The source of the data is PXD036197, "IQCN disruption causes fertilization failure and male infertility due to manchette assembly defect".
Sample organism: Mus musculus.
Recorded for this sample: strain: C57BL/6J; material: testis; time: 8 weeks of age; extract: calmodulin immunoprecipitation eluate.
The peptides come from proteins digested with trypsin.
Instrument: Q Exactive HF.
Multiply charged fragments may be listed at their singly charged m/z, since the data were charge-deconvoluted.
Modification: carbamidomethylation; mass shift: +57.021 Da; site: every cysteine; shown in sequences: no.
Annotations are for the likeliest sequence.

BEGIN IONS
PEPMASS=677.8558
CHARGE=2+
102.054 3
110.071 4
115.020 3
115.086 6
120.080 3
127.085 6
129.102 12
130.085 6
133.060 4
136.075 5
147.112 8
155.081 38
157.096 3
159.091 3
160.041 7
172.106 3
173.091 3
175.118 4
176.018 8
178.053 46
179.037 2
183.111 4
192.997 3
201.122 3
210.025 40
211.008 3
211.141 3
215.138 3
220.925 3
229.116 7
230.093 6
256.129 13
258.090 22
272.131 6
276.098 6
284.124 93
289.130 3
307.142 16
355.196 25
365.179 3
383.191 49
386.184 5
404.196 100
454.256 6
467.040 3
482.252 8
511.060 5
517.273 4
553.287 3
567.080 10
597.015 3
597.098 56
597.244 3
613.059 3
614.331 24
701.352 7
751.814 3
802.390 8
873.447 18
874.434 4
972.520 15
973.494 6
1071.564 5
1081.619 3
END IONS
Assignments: 147.112 -> y1+ +K, 307.142 -> y2+ +C, 404.196 -> y3+ +P, 517.273 -> y4+ +L, 614.331 -> y5+ +P, 701.352 -> y6+ +S, 873.447 -> y8+ +AT, 972.520 -> y9+ +V, 155.081 -> b2+ +PG, 284.124 -> b3+ +E, 383.191 -> b4+ +V, 482.252 -> b5+ +V, 553.287 -> b6+ +A, 129.102 -> y1-H2O+, 130.085 -> y1-NH3+, 289.130 -> y2-H2O+, 386.184 -> y3-H2O+, 365.179 -> b4-H2O+, 127.085 -> a2+, 256.129 -> a3+, 355.196 -> a4+, 173.091 -> internal-AT, 201.122 -> internal-EV-CO, 211.141 -> internal-PL, 229.116 -> internal-EV, 230.093 -> internal-PC-CO, 258.090 -> internal-PC, 102.054 -> E immonium
Candidate: PGEVVATSPLPCK (confidence 99%)
Mods: only the fixed ones | Calculated mass: 1353.6962 Da | Precursor mass error: +0.6 ppm | Explained intensity: 64% | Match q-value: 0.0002 | Source protein: Inositol-3-phosphate synthase 1 (Isyna1, Q9JHU9) | Protein positions: 517-529 | Taxon: Mus musculus | Neutral mass: 1353.697 Da | Stretches of unproven order: P1-G2